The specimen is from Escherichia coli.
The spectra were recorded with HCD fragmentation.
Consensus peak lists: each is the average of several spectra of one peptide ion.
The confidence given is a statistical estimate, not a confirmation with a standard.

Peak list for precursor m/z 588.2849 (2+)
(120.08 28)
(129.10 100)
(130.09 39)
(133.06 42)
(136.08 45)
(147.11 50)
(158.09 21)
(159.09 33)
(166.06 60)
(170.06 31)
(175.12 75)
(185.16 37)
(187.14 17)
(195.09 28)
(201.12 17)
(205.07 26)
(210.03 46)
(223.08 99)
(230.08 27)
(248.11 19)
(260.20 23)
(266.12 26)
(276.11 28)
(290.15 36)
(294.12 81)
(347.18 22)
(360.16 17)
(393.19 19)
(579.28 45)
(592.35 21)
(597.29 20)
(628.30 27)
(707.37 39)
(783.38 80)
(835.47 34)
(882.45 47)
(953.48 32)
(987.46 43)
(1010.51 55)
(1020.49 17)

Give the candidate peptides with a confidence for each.
[Formyl]-HGAVSVMQYR, secure, 99%

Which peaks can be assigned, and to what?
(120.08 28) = ?
(129.10 100) = ?
(130.09 39) = ?
(133.06 42) = ?
(136.08 45) = imm. Y
(147.11 50) = ?
(158.09 21) = y1-NH3+
(159.09 33) = ?
(166.06 60) = b1+
(170.06 31) = ?
(175.12 75) = y1+
(185.16 37) = ?
(187.14 17) = ?
(195.09 28) = a2+
(201.12 17) = ?
(205.07 26) = b2-H2O+
(210.03 46) = ?
(223.08 99) = b2+
(230.08 27) = ?
(248.11 19) = ?
(260.20 23) = ?
(266.12 26) = a3+
(276.11 28) = b3-H2O+
(290.15 36) = b6++
(294.12 81) = b3+
(347.18 22) = ?
(360.16 17) = ?
(393.19 19) = b4+
(579.28 45) = ?
(592.35 21) = ?
(597.29 20) = y4+
(628.30 27) = ?
(707.37 39) = ?
(783.38 80) = y6+
(835.47 34) = ?
(882.45 47) = y7+
(953.48 32) = y8+
(987.46 43) = ?
(1010.51 55) = y9+
(1020.49 17) = ?

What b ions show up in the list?
b1, b2, b3, b4 and b6.

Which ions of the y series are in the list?
y1, y4, y6, y7, y8 and y9.

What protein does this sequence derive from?
Glutamate--tRNA ligase (gltX, P04805), residues 242 to 251.